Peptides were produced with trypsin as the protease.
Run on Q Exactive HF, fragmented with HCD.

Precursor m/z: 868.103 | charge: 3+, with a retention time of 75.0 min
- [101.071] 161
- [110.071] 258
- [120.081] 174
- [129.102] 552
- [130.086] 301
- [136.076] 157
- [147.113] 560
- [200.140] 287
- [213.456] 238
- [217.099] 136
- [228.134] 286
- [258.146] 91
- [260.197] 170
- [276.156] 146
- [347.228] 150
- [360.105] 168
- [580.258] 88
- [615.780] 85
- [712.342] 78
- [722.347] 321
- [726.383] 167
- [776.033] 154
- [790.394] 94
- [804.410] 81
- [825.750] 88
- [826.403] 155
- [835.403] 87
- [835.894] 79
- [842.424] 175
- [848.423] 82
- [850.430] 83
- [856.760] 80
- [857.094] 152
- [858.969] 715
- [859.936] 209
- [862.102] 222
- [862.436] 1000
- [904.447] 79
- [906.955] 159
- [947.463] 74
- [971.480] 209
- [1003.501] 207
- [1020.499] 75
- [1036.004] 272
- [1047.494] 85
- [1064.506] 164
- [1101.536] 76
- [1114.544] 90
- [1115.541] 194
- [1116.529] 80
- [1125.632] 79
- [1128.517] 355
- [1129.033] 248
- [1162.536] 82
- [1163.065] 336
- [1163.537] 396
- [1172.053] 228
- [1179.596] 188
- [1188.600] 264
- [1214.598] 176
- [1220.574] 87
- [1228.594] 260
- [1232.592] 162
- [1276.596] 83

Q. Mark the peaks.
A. {"y1+ +K": 147.113, "y2+ +L": 260.197, "y3+ +S": 347.228, "y7+": 790.394, "b10++": 580.258, "b11++ +A": 615.780, "b15++": 842.424, "b16++ +E": 906.955, "b17++ +E": 971.480, "b18++ +E": 1036.004, "b19++ +G": 1064.506, "b21++ +QS": 1172.053, "b22++ +L": 1228.594, "y1-H2O+": 129.102, "y1-NH3+": 130.086, "y5-NH3++": 258.146, "b21-NH3++": 1163.537, "p-H2O+++": 862.102, "Q immonium": 101.071, "H immonium": 110.071, "Y immonium": 136.076}

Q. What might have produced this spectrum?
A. HARESASYQEALARLEEEGQSLK
Estimated confidence: 0.99

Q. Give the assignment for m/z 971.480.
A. m/z 971.480 corresponds to b17++, i.e. the first 17 residues (HARESASYQEALARLEE), charge 2+.

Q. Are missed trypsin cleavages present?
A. The chain stayed uncut after R3 and R14, which makes 2.

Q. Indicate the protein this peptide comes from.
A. Glial fibrillary acidic protein (Gfap, P03995), residues 314 to 336.